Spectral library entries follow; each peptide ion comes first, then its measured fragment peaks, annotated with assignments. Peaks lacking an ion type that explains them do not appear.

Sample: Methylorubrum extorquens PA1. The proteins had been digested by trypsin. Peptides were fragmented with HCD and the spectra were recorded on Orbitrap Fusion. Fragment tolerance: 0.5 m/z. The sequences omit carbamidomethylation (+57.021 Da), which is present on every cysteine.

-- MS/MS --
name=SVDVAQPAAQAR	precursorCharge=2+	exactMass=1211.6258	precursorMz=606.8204
"MZ","intensity","annotation"
"158.96","366","a2+"
"187.13","190","b2+"
"302.19","332","b3+"
"307.18","95","y6++"
"373.36","128","a4+"
"401.43","94","b4+"
"454.20","80","b5-H2O+"
"472.25","77","b5+"
"582.35","55","b6-H2O+"
"613.52","999","y6+"
"614.37","141","y6+ 13C"
"741.62","280","y7+"
"742.43","86","y7+ 13C"
"812.73","387","y8+"
"813.72","65","y8+ 13C"
"1026.69","82","y10+"
Conf.: 99%

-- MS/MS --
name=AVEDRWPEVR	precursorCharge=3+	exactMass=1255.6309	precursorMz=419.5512
"MZ","intensity","annotation"
"143.18","714","a2+"
"159.12","51","imm(W)"
"171.00","140","b2+"
"175.06","234","y1+"
"272.20","73","a3+"
"274.16","476","y2+"
"421.91","315","y6++"
"479.30","157","y7++"
"500.36","220","y4+"
"501.32","88","y4+ 13C"
"534.97","269","y8-H2O++"
"544.18","999","y8++"
"593.30","86","y9++"
Conf.: 99%

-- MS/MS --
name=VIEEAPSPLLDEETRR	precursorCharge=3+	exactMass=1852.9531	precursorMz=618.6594
"MZ","intensity","annotation"
"175.10","32","y1+"
"185.15","605","a2+"
"213.18","208","b2+"
"342.20","40","b3+"
"432.33","40","y3+"
"438.60","115","y11+++"
"565.08","45","y9++"
"608.51","65","y10++"
"657.13","648","y11++"
"692.73","491","y12++"
"748.26","104","y13-H2O++ or y13-NH3++"
"757.13","268","y13++"
"812.70","232","y14-H2O++"
"821.81","999","y14++"
Conf.: 99%